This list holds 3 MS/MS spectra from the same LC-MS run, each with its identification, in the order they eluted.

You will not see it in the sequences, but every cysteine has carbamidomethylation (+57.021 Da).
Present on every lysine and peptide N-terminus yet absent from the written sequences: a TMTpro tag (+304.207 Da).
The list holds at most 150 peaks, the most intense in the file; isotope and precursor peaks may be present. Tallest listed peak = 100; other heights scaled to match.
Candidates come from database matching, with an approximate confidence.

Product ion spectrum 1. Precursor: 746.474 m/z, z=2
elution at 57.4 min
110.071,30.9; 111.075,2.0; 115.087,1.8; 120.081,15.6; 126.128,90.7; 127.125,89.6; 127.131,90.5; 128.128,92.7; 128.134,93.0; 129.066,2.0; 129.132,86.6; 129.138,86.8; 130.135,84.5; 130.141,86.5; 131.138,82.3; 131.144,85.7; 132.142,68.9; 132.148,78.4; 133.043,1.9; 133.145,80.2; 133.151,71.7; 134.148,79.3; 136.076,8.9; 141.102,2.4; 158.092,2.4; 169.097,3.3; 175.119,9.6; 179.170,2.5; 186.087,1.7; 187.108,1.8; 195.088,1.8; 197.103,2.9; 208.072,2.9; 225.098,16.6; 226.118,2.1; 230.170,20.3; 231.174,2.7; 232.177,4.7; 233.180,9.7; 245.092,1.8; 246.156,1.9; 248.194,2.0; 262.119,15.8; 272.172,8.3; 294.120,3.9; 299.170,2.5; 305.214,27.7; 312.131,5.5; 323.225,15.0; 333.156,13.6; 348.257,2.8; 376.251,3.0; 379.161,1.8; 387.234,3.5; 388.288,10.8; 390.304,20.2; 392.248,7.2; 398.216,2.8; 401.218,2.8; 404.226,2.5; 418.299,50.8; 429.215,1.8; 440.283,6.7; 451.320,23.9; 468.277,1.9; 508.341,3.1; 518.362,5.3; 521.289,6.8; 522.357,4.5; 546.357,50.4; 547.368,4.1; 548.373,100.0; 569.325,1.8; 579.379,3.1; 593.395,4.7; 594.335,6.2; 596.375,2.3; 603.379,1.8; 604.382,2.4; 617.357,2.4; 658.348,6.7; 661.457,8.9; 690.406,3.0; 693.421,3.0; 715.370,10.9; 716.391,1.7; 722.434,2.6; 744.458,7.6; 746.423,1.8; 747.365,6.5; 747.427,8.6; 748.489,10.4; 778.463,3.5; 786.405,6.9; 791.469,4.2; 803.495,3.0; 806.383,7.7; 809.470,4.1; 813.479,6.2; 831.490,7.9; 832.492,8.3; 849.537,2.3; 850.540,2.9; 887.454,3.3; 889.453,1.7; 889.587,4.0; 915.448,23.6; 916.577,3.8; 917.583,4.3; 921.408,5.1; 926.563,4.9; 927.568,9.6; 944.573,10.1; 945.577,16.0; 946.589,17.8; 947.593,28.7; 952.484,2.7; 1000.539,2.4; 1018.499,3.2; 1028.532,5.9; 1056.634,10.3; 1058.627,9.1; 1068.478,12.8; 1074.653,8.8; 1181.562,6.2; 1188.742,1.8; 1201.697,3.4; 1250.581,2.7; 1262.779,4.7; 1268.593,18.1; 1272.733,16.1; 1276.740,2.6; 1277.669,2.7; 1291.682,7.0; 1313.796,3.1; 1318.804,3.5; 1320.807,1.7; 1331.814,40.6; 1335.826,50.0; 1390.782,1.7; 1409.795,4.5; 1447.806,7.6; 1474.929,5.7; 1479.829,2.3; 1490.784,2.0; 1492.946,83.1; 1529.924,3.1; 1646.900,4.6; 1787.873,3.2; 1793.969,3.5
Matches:
* IQPTSLPK, 0.99
Calculated monoisotopic mass: 1490.9318 Da; Cleavages seen: 7 of 7; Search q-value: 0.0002; Species: Rattus norvegicus
What each peak is: [(126.128, "tag reporter"), (127.125, "tag reporter"), (127.131, "tag reporter"), (128.128, "tag reporter"), (128.134, "tag reporter"), (129.132, "tag reporter"), (129.138, "tag reporter"), (130.135, "tag reporter"), (130.141, "tag reporter"), (131.138, "tag reporter"), (131.144, "tag reporter"), (132.142, "tag reporter"), (132.148, "tag reporter"), (133.145, "tag reporter"), (133.151, "tag reporter"), (134.148, "tag reporter"), (305.214, "cleaved tag"), (390.304, "a1"), (418.299, "b1"), (451.320, "y1"), (518.362, "a2"), (546.357, "b2"), (548.373, "y2"), (661.457, "y3"), (744.458, "b4"), (748.489, "y4"), (803.495, "a5"), (813.479, "b5-H2O"), (831.490, "b5"), (832.492, "b5 isotope"), (849.537, "y5"), (916.577, "a6"), (917.583, "a6 isotope"), (926.563, "b6-H2O"), (944.573, "b6"), (946.589, "y6"), (1056.634, "y7-H2O"), (1074.653, "y7")]

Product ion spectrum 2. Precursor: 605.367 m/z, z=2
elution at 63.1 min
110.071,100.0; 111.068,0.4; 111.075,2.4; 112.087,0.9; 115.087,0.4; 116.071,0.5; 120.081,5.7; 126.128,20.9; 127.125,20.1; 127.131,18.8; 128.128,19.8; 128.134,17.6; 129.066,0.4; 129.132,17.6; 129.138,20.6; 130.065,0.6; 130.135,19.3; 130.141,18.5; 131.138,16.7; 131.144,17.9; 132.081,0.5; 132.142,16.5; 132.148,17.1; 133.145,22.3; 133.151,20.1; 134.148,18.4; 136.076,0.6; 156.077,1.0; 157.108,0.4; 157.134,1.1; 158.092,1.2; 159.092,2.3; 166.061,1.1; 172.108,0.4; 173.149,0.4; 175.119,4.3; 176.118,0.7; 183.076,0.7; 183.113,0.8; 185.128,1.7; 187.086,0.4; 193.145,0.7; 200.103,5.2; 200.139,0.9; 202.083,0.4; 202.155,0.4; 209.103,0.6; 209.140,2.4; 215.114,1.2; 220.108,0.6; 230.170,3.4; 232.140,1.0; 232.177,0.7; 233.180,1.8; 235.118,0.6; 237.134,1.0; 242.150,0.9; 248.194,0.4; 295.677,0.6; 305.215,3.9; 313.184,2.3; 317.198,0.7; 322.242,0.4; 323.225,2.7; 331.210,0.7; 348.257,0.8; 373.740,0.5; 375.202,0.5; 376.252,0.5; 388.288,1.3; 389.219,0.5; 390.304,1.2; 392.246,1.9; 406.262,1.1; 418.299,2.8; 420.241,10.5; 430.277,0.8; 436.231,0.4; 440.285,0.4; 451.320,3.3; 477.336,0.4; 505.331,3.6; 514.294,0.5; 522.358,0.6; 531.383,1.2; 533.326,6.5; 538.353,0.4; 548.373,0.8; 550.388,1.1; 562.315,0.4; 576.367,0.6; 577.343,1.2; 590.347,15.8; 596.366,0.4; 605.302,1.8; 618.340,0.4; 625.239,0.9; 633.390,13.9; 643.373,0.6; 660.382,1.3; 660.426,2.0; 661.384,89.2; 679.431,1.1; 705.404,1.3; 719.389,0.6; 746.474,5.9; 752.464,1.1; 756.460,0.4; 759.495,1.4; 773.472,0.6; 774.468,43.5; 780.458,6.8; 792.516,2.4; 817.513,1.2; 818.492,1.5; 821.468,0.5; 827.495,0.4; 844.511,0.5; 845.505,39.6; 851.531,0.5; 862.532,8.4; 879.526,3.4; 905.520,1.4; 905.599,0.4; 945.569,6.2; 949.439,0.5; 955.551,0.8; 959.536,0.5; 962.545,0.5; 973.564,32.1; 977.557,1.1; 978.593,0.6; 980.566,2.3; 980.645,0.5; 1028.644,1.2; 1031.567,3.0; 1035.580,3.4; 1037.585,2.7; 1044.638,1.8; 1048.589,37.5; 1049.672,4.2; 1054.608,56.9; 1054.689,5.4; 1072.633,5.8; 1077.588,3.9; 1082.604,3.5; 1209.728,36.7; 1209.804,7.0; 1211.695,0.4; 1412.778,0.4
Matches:
* SLQFVVGR, 0.90
Calculated monoisotopic mass: 1208.7202 Da; Cleavages seen: 7 of 7; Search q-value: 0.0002; Species: Rattus norvegicus
What each peak is: [(112.087, "immonium R-NH3"), (120.081, "immonium F"), (126.128, "tag reporter"), (127.125, "tag reporter"), (127.131, "tag reporter"), (128.128, "tag reporter"), (128.134, "tag reporter"), (129.132, "tag reporter"), (129.138, "tag reporter"), (130.135, "tag reporter"), (130.141, "tag reporter"), (131.138, "tag reporter"), (131.144, "tag reporter"), (132.142, "tag reporter"), (132.148, "tag reporter"), (133.145, "tag reporter"), (133.151, "tag reporter"), (134.148, "tag reporter"), (157.108, "y1-H2O"), (158.092, "y1-NH3"), (175.119, "y1"), (215.114, "y2-NH3"), (232.140, "y2"), (305.215, "cleaved tag"), (331.210, "y3"), (392.246, "b1"), (430.277, "y4"), (477.336, "a2"), (505.331, "b2"), (577.343, "y5"), (596.366, "precursor-H2O^2"), (633.390, "b3"), (705.404, "y6"), (752.464, "a4"), (780.458, "b4"), (818.492, "y7"), (851.531, "a5"), (879.526, "b5"), (978.593, "b6"), (1209.728, "precursor")]

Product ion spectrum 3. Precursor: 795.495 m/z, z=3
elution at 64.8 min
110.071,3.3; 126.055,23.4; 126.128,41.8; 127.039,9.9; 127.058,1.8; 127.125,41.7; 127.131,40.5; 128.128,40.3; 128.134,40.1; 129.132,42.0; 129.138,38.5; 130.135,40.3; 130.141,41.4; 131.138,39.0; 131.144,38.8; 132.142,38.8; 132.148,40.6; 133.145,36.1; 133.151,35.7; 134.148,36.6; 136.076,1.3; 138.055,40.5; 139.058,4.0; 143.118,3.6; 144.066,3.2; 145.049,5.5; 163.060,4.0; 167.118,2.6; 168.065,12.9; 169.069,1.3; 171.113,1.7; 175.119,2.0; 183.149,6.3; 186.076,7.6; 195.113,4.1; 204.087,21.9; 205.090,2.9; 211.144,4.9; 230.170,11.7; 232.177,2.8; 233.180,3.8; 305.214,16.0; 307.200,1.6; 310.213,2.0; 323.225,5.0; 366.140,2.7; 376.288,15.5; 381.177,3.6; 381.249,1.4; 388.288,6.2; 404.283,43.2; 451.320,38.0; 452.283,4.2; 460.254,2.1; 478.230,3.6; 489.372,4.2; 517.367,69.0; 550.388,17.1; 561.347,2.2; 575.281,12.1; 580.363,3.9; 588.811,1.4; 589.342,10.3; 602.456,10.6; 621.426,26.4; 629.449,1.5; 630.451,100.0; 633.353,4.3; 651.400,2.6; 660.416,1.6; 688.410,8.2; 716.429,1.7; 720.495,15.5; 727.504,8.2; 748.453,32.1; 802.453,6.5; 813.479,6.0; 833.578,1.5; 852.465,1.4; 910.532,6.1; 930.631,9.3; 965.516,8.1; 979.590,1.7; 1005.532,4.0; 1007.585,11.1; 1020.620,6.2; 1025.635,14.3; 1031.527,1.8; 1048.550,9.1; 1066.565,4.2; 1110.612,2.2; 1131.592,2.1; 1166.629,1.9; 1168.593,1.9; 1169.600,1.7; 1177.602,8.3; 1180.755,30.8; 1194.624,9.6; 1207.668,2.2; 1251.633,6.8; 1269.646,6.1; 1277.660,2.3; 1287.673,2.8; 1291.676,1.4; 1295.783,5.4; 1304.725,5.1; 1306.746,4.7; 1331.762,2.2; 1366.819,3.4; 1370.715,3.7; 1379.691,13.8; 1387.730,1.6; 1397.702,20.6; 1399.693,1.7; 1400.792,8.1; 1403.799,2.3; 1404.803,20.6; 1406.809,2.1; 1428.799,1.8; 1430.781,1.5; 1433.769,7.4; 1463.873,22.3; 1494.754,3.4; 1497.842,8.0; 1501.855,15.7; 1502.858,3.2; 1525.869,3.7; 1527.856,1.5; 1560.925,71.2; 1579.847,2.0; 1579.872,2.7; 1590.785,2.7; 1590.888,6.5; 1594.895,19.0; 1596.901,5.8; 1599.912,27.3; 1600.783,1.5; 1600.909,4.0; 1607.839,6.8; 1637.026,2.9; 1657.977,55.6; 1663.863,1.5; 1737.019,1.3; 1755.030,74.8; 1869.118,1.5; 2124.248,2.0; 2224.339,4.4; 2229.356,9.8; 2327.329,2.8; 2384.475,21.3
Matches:
* VLLPPPPADKPAEK, 0.99
Calculated monoisotopic mass: 2383.4661 Da; Cleavages seen: 13 of 13; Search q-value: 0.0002; Species: Rattus norvegicus
What each peak is: [(126.128, "tag reporter"), (127.125, "tag reporter"), (127.131, "tag reporter"), (128.128, "tag reporter"), (128.134, "tag reporter"), (129.132, "tag reporter"), (129.138, "tag reporter"), (130.135, "tag reporter"), (130.141, "tag reporter"), (131.138, "tag reporter"), (131.144, "tag reporter"), (132.142, "tag reporter"), (132.148, "tag reporter"), (133.145, "tag reporter"), (133.151, "tag reporter"), (134.148, "tag reporter"), (167.118, "internal-PP-CO"), (183.149, "internal-LP-CO"), (195.113, "internal-PP"), (211.144, "internal-LP"), (305.214, "cleaved tag"), (376.288, "a1"), (381.177, "internal-PPAD"), (404.283, "b1"), (451.320, "y1"), (460.254, "internal-PPPPA"), (478.230, "internal-PPPAD"), (489.372, "a2"), (517.367, "b2"), (575.281, "internal-PPPPAD"), (580.363, "y2"), (602.456, "a3"), (630.451, "b3"), (651.400, "y3"), (716.429, "internal-PADK"), (727.504, "b4"), (748.453, "y4"), (813.479, "internal-PPADK"), (910.532, "internal-PPPADK"), (1180.755, "y5"), (1295.783, "y6"), (1366.819, "y7"), (1463.873, "y8"), (1560.925, "y9"), (1637.026, "b10"), (1657.977, "y10"), (1737.019, "y11-H2O"), (1755.030, "y11"), (2384.475, "precursor")]

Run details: The biological material was derived from Rattus norvegicus. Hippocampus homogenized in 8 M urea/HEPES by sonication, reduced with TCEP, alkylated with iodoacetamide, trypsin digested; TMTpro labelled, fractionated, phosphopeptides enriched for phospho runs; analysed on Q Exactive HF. Recorded for this sample: material: hippocampus; time: young adult (8 weeks old at start); tmt mix: ethanol gavage and water gavage rats; fraction: 14. Proteins were proteolysed with trypsin. Instrument for these spectra: Q Exactive HF.